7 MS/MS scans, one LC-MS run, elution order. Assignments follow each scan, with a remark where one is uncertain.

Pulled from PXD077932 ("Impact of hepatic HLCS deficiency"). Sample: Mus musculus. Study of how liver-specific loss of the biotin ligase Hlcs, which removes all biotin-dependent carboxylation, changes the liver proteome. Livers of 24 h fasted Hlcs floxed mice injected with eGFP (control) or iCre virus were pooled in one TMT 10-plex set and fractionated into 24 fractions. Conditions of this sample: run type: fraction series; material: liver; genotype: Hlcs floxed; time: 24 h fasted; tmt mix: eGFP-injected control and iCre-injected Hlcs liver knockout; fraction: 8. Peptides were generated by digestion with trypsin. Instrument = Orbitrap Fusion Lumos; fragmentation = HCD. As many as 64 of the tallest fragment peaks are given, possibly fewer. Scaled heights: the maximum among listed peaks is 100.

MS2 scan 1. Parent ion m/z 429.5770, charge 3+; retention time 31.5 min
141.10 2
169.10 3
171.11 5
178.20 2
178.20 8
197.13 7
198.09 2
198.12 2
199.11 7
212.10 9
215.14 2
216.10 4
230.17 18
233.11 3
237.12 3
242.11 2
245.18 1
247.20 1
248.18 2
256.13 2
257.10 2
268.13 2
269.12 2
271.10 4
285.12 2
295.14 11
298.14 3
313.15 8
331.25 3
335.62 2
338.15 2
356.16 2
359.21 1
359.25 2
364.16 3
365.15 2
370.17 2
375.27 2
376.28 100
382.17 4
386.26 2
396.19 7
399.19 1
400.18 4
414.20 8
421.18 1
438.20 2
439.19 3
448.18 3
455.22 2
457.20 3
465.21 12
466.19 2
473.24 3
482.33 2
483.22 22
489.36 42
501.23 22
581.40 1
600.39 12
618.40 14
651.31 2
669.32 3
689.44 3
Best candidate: TPNTSPAELK(tmt), 0.99
Chemical formula: C53[13C]4H96N13[15N]O19 | Residues the ladder does not order: T1-P2
Peak annotations:
141.10 2 internal PA-28
169.10 3 internal PA
171.11 5 a2
178.20 2 none
178.20 8 none
197.13 7 none
198.09 2 internal NT-18
198.12 2 none
199.11 7 b2
212.10 9 internal PN
215.14 2 none
216.10 4 internal NT
230.17 18 cleaved tag
233.11 3 none
237.12 3 none
242.11 2 none
245.18 1 y2^2
247.20 1 none
248.18 2 none
256.13 2 internal SPA
257.10 2 none
268.13 2 none
269.12 2 none
271.10 4 none
285.12 2 none
295.14 11 b3-18
298.14 3 internal PAE
313.15 8 b3
331.25 3 none
335.62 2 none
338.15 2 none
356.16 2 none
359.21 1 none
359.25 2 y1-17
364.16 3 none
365.15 2 none
370.17 2 none
375.27 2 none
376.28 100 y1
382.17 4 none
386.26 2 none
396.19 7 b4-18
399.19 1 none
400.18 4 internal PNTS
414.20 8 b4
421.18 1 none
438.20 2 none
439.19 3 none
448.18 3 none
455.22 2 none
457.20 3 none
465.21 12 none
466.19 2 none
473.24 3 a5
482.33 2 none
483.22 22 b5-18
489.36 42 y2
501.23 22 b5
581.40 1 none
600.39 12 y3-18
618.40 14 y3
651.31 2 b7-18
669.32 3 b7
689.44 3 y4

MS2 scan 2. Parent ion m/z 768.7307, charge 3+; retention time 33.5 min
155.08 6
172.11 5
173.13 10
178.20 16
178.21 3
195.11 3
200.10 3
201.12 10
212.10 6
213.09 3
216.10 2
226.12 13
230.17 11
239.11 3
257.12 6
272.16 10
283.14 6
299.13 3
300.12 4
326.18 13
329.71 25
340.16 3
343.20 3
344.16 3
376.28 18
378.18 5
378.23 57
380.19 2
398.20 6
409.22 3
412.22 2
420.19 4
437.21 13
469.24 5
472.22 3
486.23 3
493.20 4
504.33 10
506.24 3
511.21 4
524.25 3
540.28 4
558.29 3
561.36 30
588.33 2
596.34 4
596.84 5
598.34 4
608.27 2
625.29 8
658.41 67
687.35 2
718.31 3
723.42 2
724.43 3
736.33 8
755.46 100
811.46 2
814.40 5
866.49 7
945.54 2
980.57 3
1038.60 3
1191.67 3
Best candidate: SLAASGAQQPDSPGGPQPPGQK(tmt), 0.99
Chemical formula: C95[13C]4H159N28[15N]O34 | Residues the ladder does not order: S1-L2, S5-A7, P10-S12, P13-G15, P16-Q17
Peak annotations:
155.08 6 internal PG
172.11 5 internal AQ-28
173.13 10 a2
178.20 16 none
178.21 3 none
195.11 3 internal PP
200.10 3 internal AQ
201.12 10 b2
212.10 6 internal PGG
213.09 3 internal PD
216.10 2 internal ASG
226.12 13 internal QP
230.17 11 cleaved tag
239.11 3 none
257.12 6 internal QQ
272.16 10 b3
283.14 6 internal GPQ
299.13 3 internal SPGG
300.12 4 internal PDS
326.18 13 none
329.71 25 y4^2
340.16 3 internal GGPQ
343.20 3 b4
344.16 3 internal SGAQ
376.28 18 y1
378.18 5 none
378.23 57 y5^2
380.19 2 internal GPQP
398.20 6 none
409.22 3 none
412.22 2 b5-18
420.19 4 none
437.21 13 internal PGGPQ
469.24 5 b6-18
472.22 3 none
486.23 3 none
493.20 4 none
504.33 10 y2
506.24 3 none
511.21 4 internal PDSPGG
524.25 3 none
540.28 4 b7-18
558.29 3 b7
561.36 30 y3
588.33 2 none
596.34 4 y10^2
596.84 5 y10^2 13C
598.34 4 none
608.27 2 none
625.29 8 none
658.41 67 y4
687.35 2 none
718.31 3 none
723.42 2 none
724.43 3 none
736.33 8 none
755.46 100 y5
811.46 2 none
814.40 5 b9
866.49 7 y6-17
945.54 2 none
980.57 3 y7
1038.60 3 none
1191.67 3 y10

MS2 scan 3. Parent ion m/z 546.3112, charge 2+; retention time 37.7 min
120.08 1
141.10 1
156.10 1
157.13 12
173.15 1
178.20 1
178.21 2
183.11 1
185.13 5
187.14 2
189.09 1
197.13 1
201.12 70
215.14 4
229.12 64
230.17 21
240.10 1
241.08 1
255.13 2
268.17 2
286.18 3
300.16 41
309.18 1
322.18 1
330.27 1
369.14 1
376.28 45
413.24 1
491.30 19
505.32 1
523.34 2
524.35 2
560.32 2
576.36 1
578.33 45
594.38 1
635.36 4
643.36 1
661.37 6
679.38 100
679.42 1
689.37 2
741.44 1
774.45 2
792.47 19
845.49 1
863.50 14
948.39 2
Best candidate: no reliable match

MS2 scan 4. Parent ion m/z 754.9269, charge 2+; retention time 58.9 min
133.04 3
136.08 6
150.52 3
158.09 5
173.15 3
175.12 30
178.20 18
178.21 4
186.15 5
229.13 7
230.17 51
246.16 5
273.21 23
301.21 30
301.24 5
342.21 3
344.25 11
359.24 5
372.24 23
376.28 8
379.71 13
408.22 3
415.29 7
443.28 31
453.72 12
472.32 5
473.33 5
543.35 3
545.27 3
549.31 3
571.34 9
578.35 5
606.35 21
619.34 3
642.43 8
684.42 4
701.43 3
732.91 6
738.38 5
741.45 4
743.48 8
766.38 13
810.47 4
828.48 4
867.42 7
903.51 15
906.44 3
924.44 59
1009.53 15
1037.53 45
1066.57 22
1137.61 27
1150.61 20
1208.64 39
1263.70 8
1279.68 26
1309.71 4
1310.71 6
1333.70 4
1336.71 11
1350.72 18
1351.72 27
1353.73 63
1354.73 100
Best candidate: (tmt)-AAAYC(cam)TGLLLAR, 0.99
Chemical formula: C64[13C]4H114N17[15N]O18S | Residues the ladder does not order: none
Peak annotations:
133.04 3 imm C(cam)
136.08 6 imm Y
150.52 3 none
158.09 5 y1-17
173.15 3 none
175.12 30 y1
178.20 18 none
178.21 4 none
186.15 5 none
229.13 7 y2-17
230.17 51 cleaved tag
246.16 5 y2
273.21 23 a1
301.21 30 b1
301.24 5 none
342.21 3 y3-17
344.25 11 a2
359.24 5 y3
372.24 23 b2
376.28 8 none
379.71 13 none
408.22 3 none
415.29 7 a3
443.28 31 b3
453.72 12 none
472.32 5 y4
473.33 5 none
543.35 3 none
545.27 3 none
549.31 3 none
571.34 9 none
578.35 5 a4
606.35 21 b4
619.34 3 none
642.43 8 y6
684.42 4 none
701.43 3 none
732.91 6 none
738.38 5 a5
741.45 4 none
743.48 8 y7
766.38 13 b5
810.47 4 none
828.48 4 none
867.42 7 b6
903.51 15 y8
906.44 3 b7-18
924.44 59 b7
1009.53 15 a8
1037.53 45 b8
1066.57 22 y9
1137.61 27 y10
1150.61 20 b9
1208.64 39 y11
1263.70 8 b10
1279.68 26 none
1309.71 4 none
1310.71 6 none
1333.70 4 none
1336.71 11 none
1350.72 18 none
1351.72 27 none
1353.73 63 none
1354.73 100 none

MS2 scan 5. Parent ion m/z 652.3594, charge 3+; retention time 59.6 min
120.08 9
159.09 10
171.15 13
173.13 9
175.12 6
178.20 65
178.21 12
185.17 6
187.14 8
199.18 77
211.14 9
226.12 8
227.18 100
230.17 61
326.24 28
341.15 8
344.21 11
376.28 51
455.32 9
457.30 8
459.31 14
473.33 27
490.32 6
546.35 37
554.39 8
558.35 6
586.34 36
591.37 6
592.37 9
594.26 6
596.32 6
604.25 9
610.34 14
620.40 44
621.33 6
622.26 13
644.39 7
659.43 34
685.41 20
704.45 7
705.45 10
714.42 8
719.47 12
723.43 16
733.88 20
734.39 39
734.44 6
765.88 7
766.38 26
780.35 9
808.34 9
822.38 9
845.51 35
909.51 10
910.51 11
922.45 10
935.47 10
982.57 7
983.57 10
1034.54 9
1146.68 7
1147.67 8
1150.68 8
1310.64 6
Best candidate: LLVVPQDGSHWLSM(ox)K(tmt), 0.99
Chemical formula: C86[13C]4H144N21[15N]O24S | Residues the ladder does not order: P5-S9, H10-W11, S13-M14
Peak annotations:
120.08 9 none
159.09 10 imm W
171.15 13 none
173.13 9 none
175.12 6 none
178.20 65 none
178.21 12 none
185.17 6 none
187.14 8 none
199.18 77 a2
211.14 9 none
226.12 8 none
227.18 100 b2
230.17 61 cleaved tag
326.24 28 b3
341.15 8 internal PQD
344.21 11 none
376.28 51 y1
455.32 9 none
457.30 8 none
459.31 14 y2-64
473.33 27 none
490.32 6 none
546.35 37 y3-64
554.39 8 none
558.35 6 none
586.34 36 none
591.37 6 none
592.37 9 none
594.26 6 none
596.32 6 none
604.25 9 none
610.34 14 y3
620.40 44 none
621.33 6 none
622.26 13 internal PQDGSH
644.39 7 none
659.43 34 y4-64
685.41 20 none
704.45 7 none
705.45 10 none
714.42 8 none
719.47 12 none
723.43 16 y4
733.88 20 y11-64^2
734.39 39 none
734.44 6 none
765.88 7 y11^2
766.38 26 none
780.35 9 none
808.34 9 none
822.38 9 none
845.51 35 y5-64
909.51 10 b9
910.51 11 b9 13C
922.45 10 none
935.47 10 none
982.57 7 y6-64
983.57 10 none
1034.54 9 none
1146.68 7 none
1147.67 8 none
1150.68 8 none
1310.64 6 none

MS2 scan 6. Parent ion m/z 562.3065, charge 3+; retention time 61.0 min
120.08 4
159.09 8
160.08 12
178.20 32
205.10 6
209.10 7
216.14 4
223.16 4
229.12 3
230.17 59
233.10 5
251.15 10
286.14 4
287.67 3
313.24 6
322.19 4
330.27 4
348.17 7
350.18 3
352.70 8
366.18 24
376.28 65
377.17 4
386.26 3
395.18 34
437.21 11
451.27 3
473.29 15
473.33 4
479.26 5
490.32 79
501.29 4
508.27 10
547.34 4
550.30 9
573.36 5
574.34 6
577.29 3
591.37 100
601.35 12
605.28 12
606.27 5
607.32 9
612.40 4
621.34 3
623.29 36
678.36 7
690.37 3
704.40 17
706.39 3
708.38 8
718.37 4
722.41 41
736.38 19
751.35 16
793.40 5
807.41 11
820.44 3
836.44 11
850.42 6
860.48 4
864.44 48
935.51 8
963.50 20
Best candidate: WAHLDIAGVMTNK(tmt), 0.99
Chemical formula: C73[13C]4H122N19[15N]O20S | Residues the ladder does not order: W1-H3
Peak annotations:
120.08 4 none
159.09 8 imm W
160.08 12 none
178.20 32 none
205.10 6 internal MT-28
209.10 7 internal AH
216.14 4 none
223.16 4 internal HL-28
229.12 3 internal LD
230.17 59 cleaved tag
233.10 5 internal MT
251.15 10 internal HL
286.14 4 none
287.67 3 y3-17^2
313.24 6 none
322.19 4 internal AHL
330.27 4 none
348.17 7 none
350.18 3 none
352.70 8 y4-18^2
366.18 24 internal HLD
376.28 65 y1
377.17 4 b3-18
386.26 3 none
395.18 34 b3
437.21 11 internal AHLD
451.27 3 none
473.29 15 y2-17
473.33 4 none
479.26 5 internal HLDI
490.32 79 y2
501.29 4 none
508.27 10 b4
547.34 4 none
550.30 9 none
573.36 5 y3-18
574.34 6 y3-17
577.29 3 none
591.37 100 y3
601.35 12 none
605.28 12 b5-18
606.27 5 none
607.32 9 none
612.40 4 none
621.34 3 none
623.29 36 b5
678.36 7 none
690.37 3 none
704.40 17 y4-18
706.39 3 none
708.38 8 a6
718.37 4 b6-18
722.41 41 y4
736.38 19 b6
751.35 16 none
793.40 5 none
807.41 11 b7
820.44 3 none
836.44 11 a8
850.42 6 none
860.48 4 y6-18
864.44 48 b8
935.51 8 a9
963.50 20 b9

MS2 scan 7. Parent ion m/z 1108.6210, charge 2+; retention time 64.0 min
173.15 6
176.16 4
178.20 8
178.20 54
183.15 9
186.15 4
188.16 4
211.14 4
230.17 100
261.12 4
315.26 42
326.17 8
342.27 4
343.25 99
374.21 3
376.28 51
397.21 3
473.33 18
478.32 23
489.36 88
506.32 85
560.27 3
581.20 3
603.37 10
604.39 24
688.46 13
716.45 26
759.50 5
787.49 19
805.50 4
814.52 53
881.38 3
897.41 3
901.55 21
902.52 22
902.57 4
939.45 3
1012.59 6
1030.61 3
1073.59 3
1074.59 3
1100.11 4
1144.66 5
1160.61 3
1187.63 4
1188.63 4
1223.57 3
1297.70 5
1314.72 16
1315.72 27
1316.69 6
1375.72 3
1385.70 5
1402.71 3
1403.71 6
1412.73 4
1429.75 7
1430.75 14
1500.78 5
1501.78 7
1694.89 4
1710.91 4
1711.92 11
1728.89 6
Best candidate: (tmt)-LYPIAN(deam)GNNQSPIDIK(tmt), 0.99
Chemical formula: C94[13C]8H164N22[15N]2O30 | Residues the ladder does not order: G7-N8, P12-I13
Peak annotations:
173.15 6 none
176.16 4 none
178.20 8 none
178.20 54 none
183.15 9 internal PI-28
186.15 4 none
188.16 4 none
211.14 4 internal PI
230.17 100 cleaved tag
261.12 4 internal YP
315.26 42 a1
326.17 8 internal PID
342.27 4 none
343.25 99 b1
374.21 3 internal YPI
376.28 51 y1
397.21 3 internal PIAN(deam)
473.33 18 none
478.32 23 a2
489.36 88 y2
506.32 85 b2
560.27 3 none
581.20 3 none
603.37 10 b3
604.39 24 y3
688.46 13 a4
716.45 26 b4
759.50 5 a5
787.49 19 b5
805.50 4 none
814.52 53 y5
881.38 3 none
897.41 3 none
901.55 21 y6
902.52 22 b6
902.57 4 none
939.45 3 none
1012.59 6 y7-17
1030.61 3 none
1073.59 3 b8
1074.59 3 b8 13C
1100.11 4 parent-17^2
1144.66 5 none
1160.61 3 none
1187.63 4 b9
1188.63 4 b9 13C
1223.57 3 none
1297.70 5 none
1314.72 16 y10
1315.72 27 none
1316.69 6 none
1375.72 3 none
1385.70 5 none
1402.71 3 b11
1403.71 6 none
1412.73 4 y11-17
1429.75 7 y11
1430.75 14 none
1500.78 5 y12
1501.78 7 y12 13C
1694.89 4 none
1710.91 4 y14
1711.92 11 none
1728.89 6 none